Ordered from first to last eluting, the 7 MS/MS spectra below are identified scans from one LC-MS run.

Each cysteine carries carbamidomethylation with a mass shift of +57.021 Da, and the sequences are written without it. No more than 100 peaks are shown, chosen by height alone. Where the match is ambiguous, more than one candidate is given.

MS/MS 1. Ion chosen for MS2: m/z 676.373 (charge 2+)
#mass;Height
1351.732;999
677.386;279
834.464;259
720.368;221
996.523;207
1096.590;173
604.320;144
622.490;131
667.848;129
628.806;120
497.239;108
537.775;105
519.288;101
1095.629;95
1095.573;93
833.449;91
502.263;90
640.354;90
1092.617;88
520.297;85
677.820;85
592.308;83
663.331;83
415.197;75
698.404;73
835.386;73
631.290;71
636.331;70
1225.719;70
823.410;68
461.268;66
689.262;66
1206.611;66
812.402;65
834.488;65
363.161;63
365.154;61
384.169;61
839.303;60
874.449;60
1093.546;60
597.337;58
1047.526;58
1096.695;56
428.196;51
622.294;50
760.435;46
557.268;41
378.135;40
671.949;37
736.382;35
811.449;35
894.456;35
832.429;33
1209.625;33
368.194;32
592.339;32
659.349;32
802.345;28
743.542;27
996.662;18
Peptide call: KQVYLQMNSLK
Certainty: 99%
Backbone bonds with an ion: 6 of 10
Identified fragments: y4 (461.268) | b4-NH3 (502.263) | b4 (519.288) | b9-H2O 2+ (537.775) | y5 (592.308) | p-NH3 2+ (667.848) | y6 (720.368) | b6 (760.435) | y7 (833.449) | b7-NH3 (874.449) | y8 (996.523) | y9 (1095.573) | y10-NH3 (1206.611) | p (1351.732)

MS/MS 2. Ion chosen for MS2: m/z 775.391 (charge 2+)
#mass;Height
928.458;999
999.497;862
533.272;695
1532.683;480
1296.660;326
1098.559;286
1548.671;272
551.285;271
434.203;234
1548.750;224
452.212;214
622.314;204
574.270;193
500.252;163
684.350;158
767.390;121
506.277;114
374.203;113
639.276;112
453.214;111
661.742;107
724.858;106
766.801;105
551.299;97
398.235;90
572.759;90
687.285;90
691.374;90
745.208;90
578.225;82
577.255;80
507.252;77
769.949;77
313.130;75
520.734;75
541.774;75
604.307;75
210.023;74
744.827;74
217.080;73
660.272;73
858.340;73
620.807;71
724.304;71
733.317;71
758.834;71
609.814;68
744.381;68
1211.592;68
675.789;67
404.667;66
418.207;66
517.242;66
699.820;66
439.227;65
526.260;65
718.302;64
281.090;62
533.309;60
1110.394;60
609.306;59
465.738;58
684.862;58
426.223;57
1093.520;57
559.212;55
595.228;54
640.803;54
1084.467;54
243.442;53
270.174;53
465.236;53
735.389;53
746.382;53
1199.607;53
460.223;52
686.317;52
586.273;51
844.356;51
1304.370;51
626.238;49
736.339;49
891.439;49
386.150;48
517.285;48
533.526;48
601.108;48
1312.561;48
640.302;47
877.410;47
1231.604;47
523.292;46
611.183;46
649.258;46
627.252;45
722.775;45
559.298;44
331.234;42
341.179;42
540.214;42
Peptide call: (pyro)-QAAPTVAPSGLGGGGGNR
Certainty: 99%
Backbone bonds with an ion: 10 of 17
Identified fragments: int(AAPT) (341.179) | b5-H2O (434.203) | b5 (452.212) | b5 M+1 (453.214) | y5 (460.223) | y12 2+ (500.252) | y6 (517.242) | b6-H2O (533.272) | b6 (551.285) | y7 (574.270) | b7-H2O (604.307) | b7 (622.314) | y16 2+ (684.350) | y9 (744.381) | y11 (928.458) | y12 (999.497) | y13 (1098.559) | y14 (1199.607) | y15 (1296.660)

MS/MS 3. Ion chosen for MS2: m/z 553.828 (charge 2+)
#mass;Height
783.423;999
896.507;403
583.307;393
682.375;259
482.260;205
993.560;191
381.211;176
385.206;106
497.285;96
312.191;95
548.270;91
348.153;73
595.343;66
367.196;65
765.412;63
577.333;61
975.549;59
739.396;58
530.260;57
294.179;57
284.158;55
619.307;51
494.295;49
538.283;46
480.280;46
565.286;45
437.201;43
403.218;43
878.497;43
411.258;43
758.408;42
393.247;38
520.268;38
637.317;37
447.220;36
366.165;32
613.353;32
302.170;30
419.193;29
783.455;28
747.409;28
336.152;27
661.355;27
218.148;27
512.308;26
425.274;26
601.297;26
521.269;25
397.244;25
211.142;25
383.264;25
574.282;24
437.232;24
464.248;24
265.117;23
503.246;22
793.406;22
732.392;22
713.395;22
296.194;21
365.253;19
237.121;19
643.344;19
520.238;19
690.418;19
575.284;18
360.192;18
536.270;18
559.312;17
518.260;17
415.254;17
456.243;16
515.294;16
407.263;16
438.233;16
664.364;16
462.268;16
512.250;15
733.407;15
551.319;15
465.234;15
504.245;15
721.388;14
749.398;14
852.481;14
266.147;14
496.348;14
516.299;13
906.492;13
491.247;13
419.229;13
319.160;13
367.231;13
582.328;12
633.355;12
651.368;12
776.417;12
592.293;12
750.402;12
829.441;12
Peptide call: LPITVTTYAK
Certainty: 99%
Backbone bonds with an ion: 8 of 9
Identified fragments: b2 (211.142) | y2 (218.148) | int(TY-CO) (237.121) | int(TY) (265.117) | int(TVT-H2O) (284.158) | int(PIT-H2O) (294.179) | int(TVT) (302.170) | int(PIT) (312.191) | int(TYA) (336.152) | int(TTY-H2O) (348.153) | int(TTY) (366.165) | y3 (381.211) | int(TVTT) (403.218) | b4-H2O (407.263) | int(PITV) (411.258) | int(ITVT) (415.254) | b4 (425.274) | int(TTYA) (437.201) | y4-H2O (464.248) | y4-NH3 (465.234) | y4 (482.260) | y9 2+ (497.285) | int(PITVT) (512.308) | y5 (583.307) | int(PITVTT) (613.353) | y6-H2O (664.364) | y6 (682.375) | y7-H2O (765.412) | y7 (783.423) | y8-H2O (878.497) | y8 (896.507) | y9-H2O (975.549) | y9 (993.560)

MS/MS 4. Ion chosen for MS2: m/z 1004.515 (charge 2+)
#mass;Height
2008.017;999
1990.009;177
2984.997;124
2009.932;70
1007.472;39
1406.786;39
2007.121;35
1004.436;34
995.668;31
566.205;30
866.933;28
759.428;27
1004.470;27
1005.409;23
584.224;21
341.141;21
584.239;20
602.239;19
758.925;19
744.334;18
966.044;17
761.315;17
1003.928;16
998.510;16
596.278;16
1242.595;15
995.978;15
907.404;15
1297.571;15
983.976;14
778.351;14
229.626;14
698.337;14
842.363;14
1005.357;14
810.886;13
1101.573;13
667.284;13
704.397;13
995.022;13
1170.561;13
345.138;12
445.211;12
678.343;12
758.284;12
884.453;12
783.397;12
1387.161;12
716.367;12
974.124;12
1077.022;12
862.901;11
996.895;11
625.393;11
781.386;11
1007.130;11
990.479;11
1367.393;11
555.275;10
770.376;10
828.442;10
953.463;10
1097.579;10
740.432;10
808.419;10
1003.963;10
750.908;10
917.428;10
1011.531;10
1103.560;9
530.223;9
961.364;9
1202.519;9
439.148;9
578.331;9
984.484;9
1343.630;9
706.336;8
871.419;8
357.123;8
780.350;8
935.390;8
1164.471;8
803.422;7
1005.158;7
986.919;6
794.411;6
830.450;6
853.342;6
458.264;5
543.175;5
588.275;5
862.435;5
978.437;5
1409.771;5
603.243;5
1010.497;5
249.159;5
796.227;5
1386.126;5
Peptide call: EQTDQPVLVEETIIHEK
Certainty: 90%
Backbone bonds with an ion: 5 of 16
Identified fragments: b3-H2O (341.141) | b5-H2O (584.224) | b5 (602.239) | b5 M+1 (603.243) | y6 (740.432) | y13-H2O 2+ (758.925) | y13-H2O 2+ M+1 (759.428) | b7-H2O (780.350) | b15 2+ (866.933) | y8 (998.510) | y9 (1097.579) | y12 (1406.786) | p (2008.017)

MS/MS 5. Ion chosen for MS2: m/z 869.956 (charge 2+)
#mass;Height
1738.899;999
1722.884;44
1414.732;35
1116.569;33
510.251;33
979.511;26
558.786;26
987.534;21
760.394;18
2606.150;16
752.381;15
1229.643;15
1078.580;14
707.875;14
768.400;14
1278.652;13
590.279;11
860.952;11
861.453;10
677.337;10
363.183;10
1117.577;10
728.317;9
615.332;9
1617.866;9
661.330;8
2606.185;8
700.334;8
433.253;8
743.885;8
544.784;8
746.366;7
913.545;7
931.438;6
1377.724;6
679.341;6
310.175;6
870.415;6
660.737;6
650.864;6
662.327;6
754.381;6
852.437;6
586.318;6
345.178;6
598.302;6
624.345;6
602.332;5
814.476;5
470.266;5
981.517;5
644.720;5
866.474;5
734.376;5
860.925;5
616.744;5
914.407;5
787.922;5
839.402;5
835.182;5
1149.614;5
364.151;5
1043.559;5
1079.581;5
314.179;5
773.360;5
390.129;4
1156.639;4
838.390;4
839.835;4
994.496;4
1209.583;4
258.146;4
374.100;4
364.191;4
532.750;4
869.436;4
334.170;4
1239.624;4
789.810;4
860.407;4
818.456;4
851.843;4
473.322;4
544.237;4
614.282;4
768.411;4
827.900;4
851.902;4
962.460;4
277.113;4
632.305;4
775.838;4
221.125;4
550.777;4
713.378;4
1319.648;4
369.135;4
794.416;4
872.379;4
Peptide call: KGQFEAVNLEIFESK
Certainty: 90%
Backbone bonds with an ion: 9 of 14
Identified fragments: b3 (314.179) | y3-H2O (345.178) | y3 (363.183) | y4 (510.251) | b10 2+ (558.786) | b11 2+ (615.332) | b6 (661.330) | b6 M+1 (662.327) | y12 2+ (713.378) | y6-H2O (734.376) | y6 (752.381) | b7 (760.394) | y13-H2O 2+ (768.400) | p-H2O 2+ (860.952) | p-H2O 2+ M+1 (861.453) | y8 (979.511) | b9 (987.534) | y9 (1078.580) | y9 M+1 (1079.581) | b10 (1116.569) | b10 M+1 (1117.577) | y10 (1149.614) | b11 (1229.643) | y11 (1278.652) | p (1738.899)

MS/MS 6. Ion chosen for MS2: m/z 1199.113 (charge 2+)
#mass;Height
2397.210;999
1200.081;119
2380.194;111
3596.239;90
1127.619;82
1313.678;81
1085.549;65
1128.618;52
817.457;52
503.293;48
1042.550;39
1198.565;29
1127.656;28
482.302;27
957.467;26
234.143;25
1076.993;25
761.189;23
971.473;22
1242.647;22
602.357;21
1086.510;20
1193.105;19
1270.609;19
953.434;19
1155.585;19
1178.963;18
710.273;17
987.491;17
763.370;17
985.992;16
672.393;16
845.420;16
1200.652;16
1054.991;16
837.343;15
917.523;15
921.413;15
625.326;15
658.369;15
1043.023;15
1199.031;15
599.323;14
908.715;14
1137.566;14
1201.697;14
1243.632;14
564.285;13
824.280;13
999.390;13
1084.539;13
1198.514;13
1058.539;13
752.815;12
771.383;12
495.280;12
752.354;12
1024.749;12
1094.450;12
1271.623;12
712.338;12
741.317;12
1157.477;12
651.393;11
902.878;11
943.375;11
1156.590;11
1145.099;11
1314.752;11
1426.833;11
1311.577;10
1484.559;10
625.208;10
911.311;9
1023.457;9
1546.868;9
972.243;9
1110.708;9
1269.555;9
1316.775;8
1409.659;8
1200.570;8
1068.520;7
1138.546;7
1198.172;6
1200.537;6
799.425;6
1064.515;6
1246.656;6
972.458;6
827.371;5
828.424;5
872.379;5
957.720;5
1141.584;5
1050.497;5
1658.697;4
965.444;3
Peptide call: EALLGNCNVIADPNVTNVQVTR
Certainty: 90%
Backbone bonds with an ion: 11 of 21
Protein: Rho GDP-dissociation inhibitor 1 (A0A8C1JCD9)
Residues: 52-73
Identified fragments: y4 (503.293) | y5 (602.357) | b7-NH3 (741.317) | y7 (817.457) | b8 (872.379) | b9-H2O (953.434) | y17 2+ (957.467) | b9 (971.473) | y18 2+ (985.992) | y19 2+ (1042.550) | b10 (1084.539) | y10 (1127.619) | y10 M+1 (1128.618) | b11-H2O (1137.566) | b11-NH3 (1138.546) | b11 (1155.585) | b11 M+1 (1156.590) | y11 (1242.647) | b12 (1270.609) | b12 M+1 (1271.623) | y12 (1313.678) | p (2397.210)

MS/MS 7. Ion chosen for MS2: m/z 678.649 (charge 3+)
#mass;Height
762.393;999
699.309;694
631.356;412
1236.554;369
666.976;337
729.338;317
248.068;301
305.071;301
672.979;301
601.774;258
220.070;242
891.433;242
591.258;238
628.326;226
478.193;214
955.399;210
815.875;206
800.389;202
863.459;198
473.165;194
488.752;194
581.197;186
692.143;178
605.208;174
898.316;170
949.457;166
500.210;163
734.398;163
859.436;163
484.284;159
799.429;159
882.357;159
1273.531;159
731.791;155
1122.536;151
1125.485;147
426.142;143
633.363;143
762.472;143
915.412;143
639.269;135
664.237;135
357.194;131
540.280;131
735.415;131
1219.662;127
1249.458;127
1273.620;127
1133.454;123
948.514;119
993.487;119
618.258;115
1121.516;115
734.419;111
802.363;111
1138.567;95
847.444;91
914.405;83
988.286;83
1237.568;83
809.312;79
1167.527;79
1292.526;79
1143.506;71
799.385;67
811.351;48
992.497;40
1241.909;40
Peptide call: VRVEFMETEDVCSFASK
Certainty: 99%
Backbone bonds with an ion: 8 of 16
Identified fragments: b4 (484.284) | b5 (631.356) | p-NH3 3+ (672.979) | y6 (699.309) | a6 (734.398) | b6 (762.393) | b7 (891.433) | b8 (992.497) | b9 (1121.516) | y10-H2O (1125.485) | y10 (1143.506) | b10 (1236.554)

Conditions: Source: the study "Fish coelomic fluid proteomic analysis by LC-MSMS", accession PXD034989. Proteins were proteolysed with trypsin. The instrument was timsTOF Pro.